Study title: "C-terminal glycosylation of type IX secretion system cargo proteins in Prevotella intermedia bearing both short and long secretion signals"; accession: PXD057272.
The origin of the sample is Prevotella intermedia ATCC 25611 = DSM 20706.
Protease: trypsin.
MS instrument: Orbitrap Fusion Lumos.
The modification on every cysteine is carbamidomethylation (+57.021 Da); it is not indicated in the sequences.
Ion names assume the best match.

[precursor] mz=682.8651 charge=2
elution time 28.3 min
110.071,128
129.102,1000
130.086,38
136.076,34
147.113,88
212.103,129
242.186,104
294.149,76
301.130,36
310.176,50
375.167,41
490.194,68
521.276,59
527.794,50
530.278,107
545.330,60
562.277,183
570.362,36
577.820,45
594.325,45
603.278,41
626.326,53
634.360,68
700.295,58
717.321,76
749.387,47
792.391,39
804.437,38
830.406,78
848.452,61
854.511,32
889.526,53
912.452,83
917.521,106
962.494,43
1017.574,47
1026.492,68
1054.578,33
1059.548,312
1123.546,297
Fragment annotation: y1+ +K = 147.113, y2+ +M[Oxidation] = 294.149, y4+ +NI = 521.276, y5+ +L = 634.360, y6+ +D = 749.387, y7+ +Y = 912.452, y8+ +N = 1026.492, y9+ +P = 1123.546, y9++ = 562.277, y10++ +K = 626.326, b2+ +IK = 242.186, y1-H2O+ = 129.102, y1-NH3+ = 130.086, y5-CH4SO+ = 570.362, y7-CH4SO+ = 848.452, y8-CH4SO+ = 962.494, y9-CH4SO+ = 1059.548, y9-CH4SO++ = 530.278, y10-CH4SO++ = 594.325, int(PNY) = 375.167, int(PNYD) = 490.194, int(PNYDL) = 603.278, int(PNYDLN) = 717.321, immonium Y = 136.076
ID: IKPNYDLNIM[Oxidation]K, 99%
PTMs: oxidation on M10; Elemental formula: C61H101N15O18S; Calculated mass: 1363.7170 Da; Intensity explained: 76%; Cleavages seen: 9 of 10; Order taken from the database: N8-I9